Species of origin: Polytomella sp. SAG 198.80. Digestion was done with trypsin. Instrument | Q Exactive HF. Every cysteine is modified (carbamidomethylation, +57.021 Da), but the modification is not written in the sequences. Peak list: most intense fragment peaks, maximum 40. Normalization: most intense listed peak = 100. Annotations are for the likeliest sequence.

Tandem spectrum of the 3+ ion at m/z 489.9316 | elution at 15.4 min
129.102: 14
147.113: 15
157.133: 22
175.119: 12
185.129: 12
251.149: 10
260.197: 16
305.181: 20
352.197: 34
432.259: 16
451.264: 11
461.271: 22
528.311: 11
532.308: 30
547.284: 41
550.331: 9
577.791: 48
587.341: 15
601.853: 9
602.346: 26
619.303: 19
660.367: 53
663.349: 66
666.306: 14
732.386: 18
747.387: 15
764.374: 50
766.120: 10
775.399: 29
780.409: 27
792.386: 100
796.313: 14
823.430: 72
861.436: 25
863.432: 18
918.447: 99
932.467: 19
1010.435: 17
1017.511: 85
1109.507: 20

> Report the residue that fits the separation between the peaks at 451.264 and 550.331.
Gap of 99.067 observed, consistent with residue mass 99.068 for valine (V).

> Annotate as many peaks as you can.
147.113 → y1
260.197 → y2
602.346 → y5
918.447 → y8
1017.511 → y9
577.791 → y10++
451.264 → b4
550.331 → b5
1109.507 → b10
129.102 → y1-H2O
352.197 → internal TLH

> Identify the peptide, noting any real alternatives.
VTLHVSNDDQVIK - 99%

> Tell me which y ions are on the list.
y1, y2, y5, y8, y9 and y10.